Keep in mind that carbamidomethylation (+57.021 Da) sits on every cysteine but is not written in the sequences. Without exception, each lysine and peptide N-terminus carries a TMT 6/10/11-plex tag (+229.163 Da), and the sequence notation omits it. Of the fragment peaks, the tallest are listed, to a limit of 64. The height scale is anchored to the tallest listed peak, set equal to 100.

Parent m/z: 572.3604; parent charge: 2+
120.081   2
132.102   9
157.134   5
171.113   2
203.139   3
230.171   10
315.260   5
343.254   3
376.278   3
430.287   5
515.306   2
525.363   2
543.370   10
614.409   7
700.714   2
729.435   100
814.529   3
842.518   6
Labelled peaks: 132.102 is y_1; 171.113 is internal VA; 203.139 is y_2; 230.171 is tag ion; 315.260 is a_1; 343.254 is b_1; 430.287 is b_2; 525.363 is b_3-H2O; 543.370 is b_3; 614.409 is b_4; 729.435 is b_5; 814.529 is a_6; 842.518 is b_6
Sequence: ISLADIVAI 70% or ISLADLVAI 25%

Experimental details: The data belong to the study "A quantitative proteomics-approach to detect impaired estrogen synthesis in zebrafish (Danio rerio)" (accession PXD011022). The origin of the sample is Danio rerio. Recorded for this sample: material: liver; time: 21 days exposure. Protease: trypsin. MS used: Q Exactive.